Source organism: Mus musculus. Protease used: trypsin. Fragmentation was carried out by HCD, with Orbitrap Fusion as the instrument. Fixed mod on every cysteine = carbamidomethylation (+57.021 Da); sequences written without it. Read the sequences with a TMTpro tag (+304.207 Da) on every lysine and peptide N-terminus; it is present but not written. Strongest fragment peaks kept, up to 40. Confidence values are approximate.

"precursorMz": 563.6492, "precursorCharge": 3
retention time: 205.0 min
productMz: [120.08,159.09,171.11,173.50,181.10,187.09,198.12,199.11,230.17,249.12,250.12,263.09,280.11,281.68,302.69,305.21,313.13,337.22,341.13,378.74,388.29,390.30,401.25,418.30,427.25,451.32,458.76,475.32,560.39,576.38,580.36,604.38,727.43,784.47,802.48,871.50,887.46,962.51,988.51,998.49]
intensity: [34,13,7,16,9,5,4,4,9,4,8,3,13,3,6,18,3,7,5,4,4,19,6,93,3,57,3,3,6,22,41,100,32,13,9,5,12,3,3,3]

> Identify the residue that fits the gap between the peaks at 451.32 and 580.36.
The two peaks differ by 129.04; this matches glutamate (E), residue mass 129.04.

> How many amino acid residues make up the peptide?
8 residues long.

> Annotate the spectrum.
y1 at 451.32; y2 at 580.36; y3 at 727.43; y4 at 887.46; y5 at 988.51; b1 at 418.30; b2 at 604.38; b4 at 802.48; b5 at 962.51; y2-H2O(2+) at 281.68; b4-H2O at 784.47; a1 at 390.30; a2 at 576.38; int(PT-CO) at 171.11; int(PT-H2O) at 181.10; int(PT) at 199.11; immonium F at 120.08; immonium W at 159.09; intact tag at 305.21

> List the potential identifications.
LWPTCFEK, 99%

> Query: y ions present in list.
y1, y2, y3, y4 and y5.

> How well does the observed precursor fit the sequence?
Using the theoretical m/z of 563.6490, one obtains an error of +0.3 ppm.